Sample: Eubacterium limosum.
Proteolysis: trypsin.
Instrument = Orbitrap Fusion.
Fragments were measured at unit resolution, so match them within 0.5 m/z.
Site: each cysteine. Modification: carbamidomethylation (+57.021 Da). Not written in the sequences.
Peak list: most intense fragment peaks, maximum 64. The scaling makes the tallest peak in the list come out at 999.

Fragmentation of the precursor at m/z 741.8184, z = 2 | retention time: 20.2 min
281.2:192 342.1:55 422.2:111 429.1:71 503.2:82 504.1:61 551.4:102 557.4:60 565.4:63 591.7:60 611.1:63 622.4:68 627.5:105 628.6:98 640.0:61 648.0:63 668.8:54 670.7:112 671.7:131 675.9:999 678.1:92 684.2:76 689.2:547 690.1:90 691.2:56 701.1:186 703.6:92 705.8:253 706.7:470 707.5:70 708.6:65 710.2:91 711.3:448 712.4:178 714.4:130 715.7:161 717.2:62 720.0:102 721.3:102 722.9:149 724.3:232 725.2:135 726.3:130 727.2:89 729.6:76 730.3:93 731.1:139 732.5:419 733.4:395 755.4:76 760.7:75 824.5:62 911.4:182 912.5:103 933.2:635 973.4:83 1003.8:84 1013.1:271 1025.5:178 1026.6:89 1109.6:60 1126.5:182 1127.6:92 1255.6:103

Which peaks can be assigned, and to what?
422.2 [y3] | 551.4 [y4] | 668.8 [y11-H2O++] | 678.1 [y11++] | 706.7 [y12++] | 711.3 [y5] | 712.4 [y5 13C] | 732.5 [prec-H2O++] | 755.4 [b8-NH3] | 824.5 [y6] | 911.4 [y7] | 912.5 [y7 13C] | 1025.5 [y8] | 1026.6 [y8 13C] | 1109.6 [y9-NH3] | 1126.5 [y9] | 1127.6 [y9 13C] | 1255.6 [y10]

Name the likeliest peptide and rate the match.
AGVETNSLCESCR
Probability: 0.99

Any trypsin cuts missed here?
None present.